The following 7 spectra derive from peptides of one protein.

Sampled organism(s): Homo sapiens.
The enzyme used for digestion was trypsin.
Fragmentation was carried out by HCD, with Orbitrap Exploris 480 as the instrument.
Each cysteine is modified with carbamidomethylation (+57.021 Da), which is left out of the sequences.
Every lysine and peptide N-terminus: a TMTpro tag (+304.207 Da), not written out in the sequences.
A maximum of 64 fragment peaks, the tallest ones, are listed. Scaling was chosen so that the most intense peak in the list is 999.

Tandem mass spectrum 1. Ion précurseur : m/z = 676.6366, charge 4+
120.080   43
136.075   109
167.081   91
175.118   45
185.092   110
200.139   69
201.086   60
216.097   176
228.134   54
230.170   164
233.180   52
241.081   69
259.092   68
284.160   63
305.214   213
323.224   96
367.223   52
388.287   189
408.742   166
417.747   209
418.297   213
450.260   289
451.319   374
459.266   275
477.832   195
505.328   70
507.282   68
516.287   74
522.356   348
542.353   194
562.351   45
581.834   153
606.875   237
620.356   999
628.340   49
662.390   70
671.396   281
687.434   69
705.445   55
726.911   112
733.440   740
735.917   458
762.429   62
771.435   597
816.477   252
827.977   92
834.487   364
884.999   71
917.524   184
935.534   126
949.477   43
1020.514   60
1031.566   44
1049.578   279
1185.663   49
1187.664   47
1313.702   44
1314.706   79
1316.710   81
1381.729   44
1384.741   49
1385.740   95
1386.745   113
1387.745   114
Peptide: ISDLTTNLAEEEEKAK
Match probability: 99%
Annotated peaks:
  200.139 NL-28 internal
  201.086 AE internal
  216.097 TN internal
  228.134 NL internal
  241.081 EE-18 internal
  259.092 EE internal
  305.214 tag ion
  418.297 b1
  451.319 y1
  477.832 y3^2+
  505.328 b2
  522.356 y2
  542.353 y4^2+
  562.351 EK internal
  606.875 y5^2+
  620.356 b3
  662.390 y6-18^2+
  671.396 y6^2+
  705.445 a4
  726.911 y7-18^2+
  733.440 b4
  735.917 y7^2+
  762.429 y8-18^2+
  771.435 y8^2+
  816.477 b5-18
  827.977 y9^2+
  834.487 b5
  884.999 y10^2+
  917.524 b6-18
  935.534 b6
  1031.566 b7-18
  1049.578 b7

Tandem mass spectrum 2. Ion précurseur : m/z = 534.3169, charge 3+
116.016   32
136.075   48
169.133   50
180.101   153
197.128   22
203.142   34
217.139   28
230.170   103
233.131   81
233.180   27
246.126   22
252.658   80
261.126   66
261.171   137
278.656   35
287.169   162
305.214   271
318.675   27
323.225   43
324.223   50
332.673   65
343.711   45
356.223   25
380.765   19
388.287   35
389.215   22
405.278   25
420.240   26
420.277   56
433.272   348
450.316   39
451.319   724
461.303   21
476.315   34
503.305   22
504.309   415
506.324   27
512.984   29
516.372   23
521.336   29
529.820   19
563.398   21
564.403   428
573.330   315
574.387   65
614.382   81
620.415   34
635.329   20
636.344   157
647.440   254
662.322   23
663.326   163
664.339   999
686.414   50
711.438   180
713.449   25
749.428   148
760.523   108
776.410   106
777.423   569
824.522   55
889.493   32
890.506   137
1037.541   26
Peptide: QACILM[Oxidation]IK
Match probability: 99%
Annotated peaks:
  233.131 LM[Oxidation]-28 internal
  261.126 LM[Oxidation] internal
  305.214 tag ion
  324.223 y3-64^2+
  356.223 y3^2+
  405.278 a1
  433.272 b1
  451.319 y1
  476.315 a2
  504.309 b2
  512.984 parent-64^3+
  564.403 y2
  636.344 a3
  647.440 y3-64
  664.339 b3
  711.438 y3
  749.428 a4
  760.523 y4-64
  777.423 b4
  824.522 y4
  890.506 b5
  1037.541 b6

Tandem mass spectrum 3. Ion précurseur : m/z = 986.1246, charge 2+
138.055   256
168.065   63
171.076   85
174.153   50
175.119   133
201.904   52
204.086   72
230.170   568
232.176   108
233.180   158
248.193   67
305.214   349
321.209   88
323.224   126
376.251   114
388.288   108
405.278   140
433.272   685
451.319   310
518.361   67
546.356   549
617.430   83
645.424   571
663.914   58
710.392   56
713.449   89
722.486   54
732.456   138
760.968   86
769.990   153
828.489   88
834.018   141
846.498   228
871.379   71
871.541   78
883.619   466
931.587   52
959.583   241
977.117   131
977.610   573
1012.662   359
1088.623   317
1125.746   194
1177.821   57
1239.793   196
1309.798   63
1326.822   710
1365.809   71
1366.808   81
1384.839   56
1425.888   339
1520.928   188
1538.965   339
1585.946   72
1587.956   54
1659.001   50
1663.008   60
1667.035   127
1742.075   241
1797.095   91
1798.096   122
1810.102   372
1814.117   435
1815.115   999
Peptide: QLVSNLEKK
Match probability: 99%
Annotated peaks:
  305.214 tag ion
  405.278 a1
  433.272 b1
  451.319 y1
  518.361 a2
  546.356 b2
  617.430 a3
  645.424 b3
  663.914 y6^2+
  713.449 y7^2+
  732.456 b4
  760.968 b8^2+
  769.990 y8^2+
  828.489 b5-18
  846.498 b5
  883.619 y2
  931.587 a6
  959.583 b6
  977.117 parent-18^2+
  977.610 parent-17^2+
  1012.662 y3
  1088.623 b7
  1125.746 y4
  1239.793 y5
  1309.798 y6-17
  1326.822 y6
  1425.888 y7
  1520.928 b8
  1538.965 y8

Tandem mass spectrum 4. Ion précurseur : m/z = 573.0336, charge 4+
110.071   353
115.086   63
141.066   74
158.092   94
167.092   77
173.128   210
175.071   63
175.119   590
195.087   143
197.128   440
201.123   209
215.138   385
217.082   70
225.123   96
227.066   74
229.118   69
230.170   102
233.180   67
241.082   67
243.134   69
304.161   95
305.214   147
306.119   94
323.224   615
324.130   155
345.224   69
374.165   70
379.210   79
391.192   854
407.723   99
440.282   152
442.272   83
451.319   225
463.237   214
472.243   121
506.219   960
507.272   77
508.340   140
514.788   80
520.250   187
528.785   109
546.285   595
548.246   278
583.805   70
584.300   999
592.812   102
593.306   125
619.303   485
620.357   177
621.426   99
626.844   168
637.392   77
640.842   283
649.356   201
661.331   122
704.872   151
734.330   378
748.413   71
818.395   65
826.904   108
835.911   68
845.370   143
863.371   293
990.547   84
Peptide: ELEGHISDLQEDLDSER
Match probability: 99%
Annotated peaks:
  110.071 immonium H
  158.092 y1-17
  167.092 GH-28 internal
  173.128 IS-28 internal
  175.119 y1
  195.087 GH internal
  201.123 IS internal
  215.138 LE-28 internal
  217.082 SE internal
  225.123 LE-18 internal
  229.118 DL internal
  243.134 LE internal
  304.161 y2
  305.214 tag ion
  306.119 EGH-18 internal
  324.130 EGH internal
  374.165 y3-17
  391.192 y3
  506.219 y4
  584.300 b8-18^2+
  593.306 b8^2+
  619.303 y5
  640.842 b9-18^2+
  704.872 b10-18^2+
  734.330 y6
  826.904 b12-18^2+
  835.911 b12^2+
  863.371 y7

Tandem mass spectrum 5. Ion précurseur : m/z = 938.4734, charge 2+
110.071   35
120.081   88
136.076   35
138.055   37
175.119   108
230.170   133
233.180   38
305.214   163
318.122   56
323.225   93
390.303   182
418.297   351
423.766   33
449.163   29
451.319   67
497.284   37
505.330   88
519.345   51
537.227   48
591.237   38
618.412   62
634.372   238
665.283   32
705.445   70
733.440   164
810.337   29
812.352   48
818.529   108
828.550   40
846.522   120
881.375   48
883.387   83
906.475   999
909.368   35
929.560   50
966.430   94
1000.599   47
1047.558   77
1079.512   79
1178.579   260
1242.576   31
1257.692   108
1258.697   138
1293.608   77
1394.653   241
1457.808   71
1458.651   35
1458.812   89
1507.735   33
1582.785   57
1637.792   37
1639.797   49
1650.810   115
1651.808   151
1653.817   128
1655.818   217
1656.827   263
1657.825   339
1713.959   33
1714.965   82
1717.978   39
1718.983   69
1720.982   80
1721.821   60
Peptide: ITDVIM[Oxidation]AFQAMCR
Match probability: 99%
Annotated peaks:
  120.081 immonium F
  175.119 y1
  305.214 tag ion
  318.122 y2-17
  390.303 a1
  418.297 b1
  449.163 y3-17
  519.345 b2
  537.227 y4
  634.372 b3
  665.283 y5
  705.445 a4
  733.440 b4
  812.352 y6
  818.529 a5
  846.522 b5
  883.387 y7
  906.475 parent-64^2+
  929.560 b6-64
  966.430 y8-64
  1000.599 b7-64
  1079.512 y9-64
  1178.579 y10-64
  1242.576 y10
  1293.608 y11-64
  1394.653 y12-64
  1458.651 y12

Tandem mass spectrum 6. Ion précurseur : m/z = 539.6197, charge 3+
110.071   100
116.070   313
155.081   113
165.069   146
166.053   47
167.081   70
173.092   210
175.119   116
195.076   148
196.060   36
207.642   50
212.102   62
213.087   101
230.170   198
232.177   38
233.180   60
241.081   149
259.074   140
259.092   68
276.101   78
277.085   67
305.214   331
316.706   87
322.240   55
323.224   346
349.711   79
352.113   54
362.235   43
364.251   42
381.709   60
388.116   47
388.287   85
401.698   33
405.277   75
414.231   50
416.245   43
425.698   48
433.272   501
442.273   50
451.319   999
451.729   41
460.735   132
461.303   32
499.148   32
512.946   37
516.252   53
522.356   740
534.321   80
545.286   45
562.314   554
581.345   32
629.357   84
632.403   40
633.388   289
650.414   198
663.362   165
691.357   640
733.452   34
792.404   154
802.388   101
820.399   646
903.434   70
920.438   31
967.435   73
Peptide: QEEEM[Oxidation]QAK
Match probability: 99%
Annotated peaks:
  241.081 EE-18 internal
  259.074 EM[Oxidation]-18 internal
  259.092 EE internal
  276.101 M[Oxidation]Q internal
  277.085 EM[Oxidation] internal
  305.214 tag ion
  405.277 a1
  433.272 b1
  451.319 y1
  522.356 y2
  534.321 a2
  545.286 b2-17
  562.314 b2
  632.403 y3-18
  633.388 y3-17
  650.414 y3
  663.362 a3
  691.357 b3
  733.452 y4-64
  792.404 a4
  802.388 b4-18
  820.399 b4
  903.434 b5-64
  967.435 b5

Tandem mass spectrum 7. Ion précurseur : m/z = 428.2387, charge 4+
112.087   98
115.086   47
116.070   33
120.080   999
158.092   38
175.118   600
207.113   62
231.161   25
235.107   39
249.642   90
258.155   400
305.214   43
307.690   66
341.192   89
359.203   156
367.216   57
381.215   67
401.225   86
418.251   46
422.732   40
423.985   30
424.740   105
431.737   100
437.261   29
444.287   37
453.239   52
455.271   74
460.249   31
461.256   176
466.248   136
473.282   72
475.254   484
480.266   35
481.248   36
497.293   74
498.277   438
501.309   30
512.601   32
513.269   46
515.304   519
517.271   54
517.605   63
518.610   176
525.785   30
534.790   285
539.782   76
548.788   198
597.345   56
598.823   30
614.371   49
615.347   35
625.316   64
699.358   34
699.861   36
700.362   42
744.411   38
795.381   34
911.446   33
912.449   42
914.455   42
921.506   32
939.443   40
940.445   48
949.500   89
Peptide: RGNETSFVPSRR
Match probability: 99%
Annotated peaks:
  112.087 immonium R-17
  120.080 immonium F
  158.092 y1-17
  175.118 y1
  207.113 SF-28 internal
  231.161 b1^2+
  235.107 SF internal
  249.642 y4-17^2+
  258.155 y4^2+
  305.214 tag ion
  307.690 y5^2+
  341.192 PSR internal
  381.215 b4^2+
  401.225 y3-17
  418.251 y3
  422.732 b5-18^2+
  423.985 parent-17^4+
  424.740 y7^2+
  431.737 b5^2+
  466.248 b6-18^2+
  475.254 b6^2+
  497.293 y4-18
  498.277 y4-17
  501.309 b2-17
  515.304 y4
  539.782 y9^2+
  548.788 b7^2+
  597.345 y5-17
  614.371 y5
  615.347 b3-17
  625.316 y11^2+
  921.506 a6
  949.500 b6

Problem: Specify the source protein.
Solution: Myosin-11 (MYH11, P35749).